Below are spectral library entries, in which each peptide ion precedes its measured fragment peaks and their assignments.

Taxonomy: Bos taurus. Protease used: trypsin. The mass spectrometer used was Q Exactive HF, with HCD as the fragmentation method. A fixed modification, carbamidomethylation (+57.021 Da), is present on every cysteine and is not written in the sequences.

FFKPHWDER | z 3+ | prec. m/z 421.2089
120.08=1.000 <F immonium>
129.10=0.594
472.29=0.555
672.40=0.518
175.12=0.446 <y(1)>
147.11=0.419
304.16=0.385 <y(2)>
173.13=0.380
136.08=0.361
110.07=0.342 <H immonium>
839.38=0.321 <y(6)>
571.35=0.301
278.15=0.264
171.11=0.257
572.34=0.250
265.12=0.246
602.30=0.242
743.45=0.232
799.40=0.224
253.09=0.219
756.33=0.209
605.27=0.205 <y(4)>
143.12=0.192
201.12=0.191
185.16=0.178
458.26=0.166
293.11=0.165
698.35=0.162
261.16=0.160
199.18=0.157
468.73=0.155
459.73=0.154
197.13=0.150
130.09=0.138
255.15=0.135
235.12=0.133
371.67=0.131 <y(5)^2+>
616.37=0.128
634.36=0.127
272.17=0.117
731.42=0.117
742.33=0.117 <y(5)>
352.16=0.116
227.50=0.113
253.17=0.104
183.15=0.104
366.21=0.102
618.35=0.097
526.25=0.093
855.40=0.093
226.16=0.092
267.15=0.092 <a(2)>
517.25=0.092
363.22=0.091
575.78=0.090
774.34=0.089
413.23=0.088
464.25=0.086
254.15=0.082
423.23=0.081
685.43=0.075
196.15=0.074
644.40=0.073
566.79=0.072
484.24=0.069 <y(7)^2+>
678.39=0.069
214.16=0.066
225.10=0.066
545.34=0.065
242.15=0.065
346.18=0.064
213.16=0.064
283.14=0.064
112.11=0.064
725.43=0.064
173.09=0.064
159.09=0.062 <W immonium>
531.33=0.062
183.11=0.062
682.40=0.061
530.32=0.061
419.19=0.061 <y(3)>
376.66=0.061
228.14=0.060
270.19=0.059
557.77=0.059 <y(8)^2+>
490.29=0.059
211.15=0.059
601.32=0.058
603.29=0.058
225.13=0.058
157.13=0.057
251.15=0.056
155.08=0.056
446.27=0.055
738.32=0.055
241.16=0.052
166.06=0.051
244.17=0.050
158.09=0.049 <y(1)-NH3>
Assignment confidence: 99%